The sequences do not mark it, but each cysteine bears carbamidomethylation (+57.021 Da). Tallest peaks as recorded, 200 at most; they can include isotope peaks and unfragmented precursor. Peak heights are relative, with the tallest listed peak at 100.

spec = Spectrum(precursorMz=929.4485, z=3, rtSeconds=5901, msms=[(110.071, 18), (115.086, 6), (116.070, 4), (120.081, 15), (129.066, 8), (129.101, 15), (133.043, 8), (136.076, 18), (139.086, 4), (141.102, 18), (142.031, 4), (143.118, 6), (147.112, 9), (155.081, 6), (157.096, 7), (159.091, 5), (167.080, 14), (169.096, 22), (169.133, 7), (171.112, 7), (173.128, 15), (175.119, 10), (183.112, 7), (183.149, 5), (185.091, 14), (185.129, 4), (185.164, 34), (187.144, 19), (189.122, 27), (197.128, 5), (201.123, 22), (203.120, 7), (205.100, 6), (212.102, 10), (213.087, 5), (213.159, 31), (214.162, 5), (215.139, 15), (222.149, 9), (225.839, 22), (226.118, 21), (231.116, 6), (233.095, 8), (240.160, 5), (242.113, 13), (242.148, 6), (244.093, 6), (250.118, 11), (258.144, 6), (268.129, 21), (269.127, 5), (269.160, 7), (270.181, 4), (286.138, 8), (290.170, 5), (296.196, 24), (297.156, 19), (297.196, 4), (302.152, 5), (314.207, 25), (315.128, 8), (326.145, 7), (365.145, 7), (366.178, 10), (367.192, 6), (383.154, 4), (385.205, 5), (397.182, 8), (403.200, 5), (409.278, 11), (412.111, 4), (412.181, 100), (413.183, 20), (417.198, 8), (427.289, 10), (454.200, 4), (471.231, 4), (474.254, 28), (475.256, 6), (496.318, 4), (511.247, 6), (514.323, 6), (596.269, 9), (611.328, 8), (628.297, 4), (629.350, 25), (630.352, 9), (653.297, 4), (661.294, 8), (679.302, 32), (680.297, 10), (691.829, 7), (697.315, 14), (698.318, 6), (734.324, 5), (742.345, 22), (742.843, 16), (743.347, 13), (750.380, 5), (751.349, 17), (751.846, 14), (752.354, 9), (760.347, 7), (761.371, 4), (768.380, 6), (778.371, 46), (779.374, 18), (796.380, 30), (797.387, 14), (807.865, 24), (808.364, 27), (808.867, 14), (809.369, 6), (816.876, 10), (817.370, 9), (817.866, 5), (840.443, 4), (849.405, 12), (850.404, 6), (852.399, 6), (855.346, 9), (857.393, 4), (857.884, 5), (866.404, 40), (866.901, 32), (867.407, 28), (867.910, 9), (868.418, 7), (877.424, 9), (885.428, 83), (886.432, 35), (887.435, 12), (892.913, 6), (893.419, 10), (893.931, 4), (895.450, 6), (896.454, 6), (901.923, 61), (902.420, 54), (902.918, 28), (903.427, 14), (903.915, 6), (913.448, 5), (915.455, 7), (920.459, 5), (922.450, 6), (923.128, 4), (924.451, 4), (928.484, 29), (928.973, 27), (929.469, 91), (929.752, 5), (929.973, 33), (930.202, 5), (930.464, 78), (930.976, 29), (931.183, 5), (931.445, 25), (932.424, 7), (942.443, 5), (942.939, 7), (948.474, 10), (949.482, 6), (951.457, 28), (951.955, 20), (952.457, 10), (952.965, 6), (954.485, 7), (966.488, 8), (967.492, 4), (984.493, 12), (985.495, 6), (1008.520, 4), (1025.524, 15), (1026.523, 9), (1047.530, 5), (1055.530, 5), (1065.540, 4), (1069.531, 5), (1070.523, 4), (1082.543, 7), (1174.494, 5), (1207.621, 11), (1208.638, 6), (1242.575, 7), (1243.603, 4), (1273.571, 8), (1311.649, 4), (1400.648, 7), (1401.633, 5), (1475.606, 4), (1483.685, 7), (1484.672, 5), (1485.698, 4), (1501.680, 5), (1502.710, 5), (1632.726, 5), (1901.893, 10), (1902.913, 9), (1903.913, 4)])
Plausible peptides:
#1 IVTISDPNNAGCSATMVAVPAGADPSTVA [confident, 99%]
Molecular formula: C116H192N32O43S2
Error: -0.9 ppm
Intensity explained: 30%
Backbone bonds with an ion: 19 of 28
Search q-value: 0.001
Protein: AT-rich interactive domain-containing protein 2 (ARID2, Q68CP9)
Location: 1538-1566
Taxon: Homo sapiens
Observed mass: 2785.324 Da
Peptide ends: one end was not made by the enzyme
Matched peaks:
  133.043 immonium C(cam)
  171.112 y2-18
  185.164 a2
  189.122 y2
  213.159 b2
  214.162 b2 isotope
  226.118 int. PAG
  244.093 int. GAD
  268.129 int. PST-18
  270.181 int. VAV
  286.138 int. PST
  290.170 y3
  296.196 b3-18
  297.156 int. PAGA
  302.152 int. MVA
  314.207 b3
  315.128 int. AGAD
  326.145 int. PNN
  385.205 int. PSTV
  397.182 int. PNNA
  403.200 int. ATMV
  409.278 b4-18
  412.181 int. PAGAD
  413.183 int. PAGAD isotope
  417.198 int. TISD
  427.289 b4
  454.200 int. PNNAG
  474.254 y5
  475.256 y5 isotope
  496.318 b5-18
  514.323 b5
  629.350 b6
  630.352 b6 isotope
  840.443 b8
  885.428 y10
  886.432 y10 isotope
  887.435 y10 2nd isotope
  954.485 b9
  966.488 y11-18
  967.492 y11-18 isotope
  984.493 y11
  985.495 y11 isotope
  1025.524 b10
  1026.523 b10 isotope
  1055.530 y12
  1082.543 b11
  1242.575 b12
  1400.648 b14
  1483.685 b15-18
  1501.680 b15
  1632.726 b16
  1901.893 b19

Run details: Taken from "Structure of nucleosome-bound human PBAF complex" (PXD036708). Sample: Homo sapiens. Conditions of this sample: strain: Expi293F; material: purified recombinant PBAF complex bound to acetylated nucleosome; treatment: DSS cross-linking with ADP-BeF3. The digest was prepared with trypsin. The mass spectrometer used was Q Exactive, with HCD as the fragmentation method.